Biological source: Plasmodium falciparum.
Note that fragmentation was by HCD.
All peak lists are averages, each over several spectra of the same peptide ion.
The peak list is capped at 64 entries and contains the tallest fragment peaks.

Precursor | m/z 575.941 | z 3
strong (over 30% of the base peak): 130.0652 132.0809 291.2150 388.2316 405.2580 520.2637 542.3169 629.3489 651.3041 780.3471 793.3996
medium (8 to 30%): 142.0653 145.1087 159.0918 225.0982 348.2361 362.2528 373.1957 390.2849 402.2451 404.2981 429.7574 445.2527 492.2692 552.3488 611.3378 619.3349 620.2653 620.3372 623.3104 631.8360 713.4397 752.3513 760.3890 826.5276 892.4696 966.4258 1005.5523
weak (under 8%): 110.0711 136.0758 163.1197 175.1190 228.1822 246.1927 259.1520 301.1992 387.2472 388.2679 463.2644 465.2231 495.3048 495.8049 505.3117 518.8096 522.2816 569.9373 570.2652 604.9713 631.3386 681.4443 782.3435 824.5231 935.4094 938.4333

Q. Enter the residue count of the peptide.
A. Number of residues: 11.

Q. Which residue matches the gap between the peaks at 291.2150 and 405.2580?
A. The distance between the peaks is 114.0430, which fits the residue mass of asparagine (N), 114.0429.

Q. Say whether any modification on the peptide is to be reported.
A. Yes, an iTRAQ 4-plex tag on the N-terminus and an iTRAQ 4-plex tag on K11.

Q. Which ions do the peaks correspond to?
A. immonium H at 110.0711; whole tag at 145.1087; immonium W at 159.0918; SH internal at 225.0982; b1 at 259.1520; y1 at 291.2150; b2 at 373.1957; y2-18 at 387.2472; y2-17 at 388.2316; y2 at 405.2580; y6-17^2 at 465.2231; a3 at 492.2692; b3 at 520.2637; y3 at 542.3169; precursor-18^3 at 569.9373; precursor-17^3 at 570.2652; y4-18 at 611.3378; a4 at 623.3104; y4 at 629.3489; b4 at 651.3041; a5 at 752.3513; y5 at 760.3890; b5 at 780.3471; a6 at 938.4333; b6 at 966.4258

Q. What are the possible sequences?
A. [+144.1021]-NNFMEWMSHNK[+144.1021]
Posterior probability: 0.99
Other candidates: none in contention

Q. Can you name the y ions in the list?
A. y1, y2, y3, y4 and y5.

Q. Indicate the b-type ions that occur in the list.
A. b1, b2, b3, b4, b5 and b6.